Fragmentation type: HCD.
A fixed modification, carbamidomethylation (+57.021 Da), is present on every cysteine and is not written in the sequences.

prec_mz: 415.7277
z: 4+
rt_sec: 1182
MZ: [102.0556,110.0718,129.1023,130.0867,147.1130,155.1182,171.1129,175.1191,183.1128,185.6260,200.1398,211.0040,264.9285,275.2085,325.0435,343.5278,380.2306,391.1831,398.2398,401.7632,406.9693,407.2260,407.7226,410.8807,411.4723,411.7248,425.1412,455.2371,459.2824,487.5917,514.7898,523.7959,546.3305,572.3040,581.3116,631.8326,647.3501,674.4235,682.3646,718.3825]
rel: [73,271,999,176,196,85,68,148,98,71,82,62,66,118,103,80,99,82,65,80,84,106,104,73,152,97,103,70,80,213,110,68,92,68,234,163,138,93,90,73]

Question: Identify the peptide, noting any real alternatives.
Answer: KAPTTDEDKKAAEKK
Confidence: 0.99
Could also be: none in contention

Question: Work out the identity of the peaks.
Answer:
- immonium E, 102.0556
- y1-H2O, 129.1023
- y1-NH3, 130.0867
- y1, 147.1130
- b2-NH3, 183.1128
- b2, 200.1398
- y2, 275.2085
- b4-H2O, 380.2306
- b4, 398.2398
- y7++, 401.7632
- prec-NH3++++, 411.4723
- prec-NH3++++ isotope, 411.7248
- y12+++, 455.2371
- y8++, 459.2824
- y13+++, 487.5917
- y9-H2O++, 514.7898
- y9++, 523.7959
- y5, 546.3305
- y10-H2O++, 572.3040
- y10++, 581.3116
- y11++, 631.8326
- y6, 674.4235
- y12++, 682.3646

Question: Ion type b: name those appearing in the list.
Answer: b2 and b4.

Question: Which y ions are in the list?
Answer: y1, y2, y5, y6, y7, y8, y9, y10, y11, y12 and y13.